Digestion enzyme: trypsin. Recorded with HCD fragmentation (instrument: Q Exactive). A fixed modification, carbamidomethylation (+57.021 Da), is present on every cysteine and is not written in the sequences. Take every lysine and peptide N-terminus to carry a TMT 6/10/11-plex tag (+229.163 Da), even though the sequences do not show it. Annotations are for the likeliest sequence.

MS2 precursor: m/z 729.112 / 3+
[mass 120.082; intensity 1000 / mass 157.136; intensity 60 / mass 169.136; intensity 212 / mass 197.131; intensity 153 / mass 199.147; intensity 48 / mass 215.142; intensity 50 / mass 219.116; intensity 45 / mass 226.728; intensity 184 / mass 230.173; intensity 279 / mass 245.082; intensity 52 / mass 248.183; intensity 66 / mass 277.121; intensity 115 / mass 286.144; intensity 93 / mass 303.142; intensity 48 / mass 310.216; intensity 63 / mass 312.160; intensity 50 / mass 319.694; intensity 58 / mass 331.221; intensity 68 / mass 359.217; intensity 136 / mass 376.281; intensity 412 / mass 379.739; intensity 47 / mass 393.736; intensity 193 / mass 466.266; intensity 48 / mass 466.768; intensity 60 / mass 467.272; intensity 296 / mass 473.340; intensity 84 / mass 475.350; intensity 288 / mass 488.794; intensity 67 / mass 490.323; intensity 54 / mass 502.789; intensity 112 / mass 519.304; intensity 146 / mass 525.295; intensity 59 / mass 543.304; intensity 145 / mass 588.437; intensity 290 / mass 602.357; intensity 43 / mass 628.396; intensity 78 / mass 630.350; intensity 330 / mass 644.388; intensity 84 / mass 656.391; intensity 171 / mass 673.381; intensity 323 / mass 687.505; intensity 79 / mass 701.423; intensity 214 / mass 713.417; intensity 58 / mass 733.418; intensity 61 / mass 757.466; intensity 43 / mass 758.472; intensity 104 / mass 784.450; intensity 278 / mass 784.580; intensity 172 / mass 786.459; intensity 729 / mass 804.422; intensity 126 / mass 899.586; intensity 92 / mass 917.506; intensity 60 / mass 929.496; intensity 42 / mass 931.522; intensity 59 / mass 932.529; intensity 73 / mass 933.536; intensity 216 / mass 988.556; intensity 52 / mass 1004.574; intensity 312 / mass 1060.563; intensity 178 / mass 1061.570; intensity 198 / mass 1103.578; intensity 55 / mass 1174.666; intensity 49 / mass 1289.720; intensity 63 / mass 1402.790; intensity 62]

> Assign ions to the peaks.
376.281 (y1); 475.350 (y2); 588.437 (y3); 687.505 (y4); 899.586 (y6); 359.217 (b1); 543.304 (b3); 656.391 (b4); 784.450 (b5); 931.522 (b6); 1060.563 (b7); 525.295 (b3-H2O); 331.221 (a1); 628.396 (a4); 310.216 (internal-PVL); 312.160 (internal-DPV); 120.082 (imm. F); 230.173 (cleaved tag); 1061.570 (b7 isotope)

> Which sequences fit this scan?
EPSLQFELLDPVLVK - very strong

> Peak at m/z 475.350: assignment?
Identity of m/z 475.350: y2 - the last 2 residues (VK), charge 1+.

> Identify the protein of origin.
Plant UBX domain-containing protein 2 (PUX2, Q9ZU93), residues 389 to 403 (shared; other genes: 2).

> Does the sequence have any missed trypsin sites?
None present.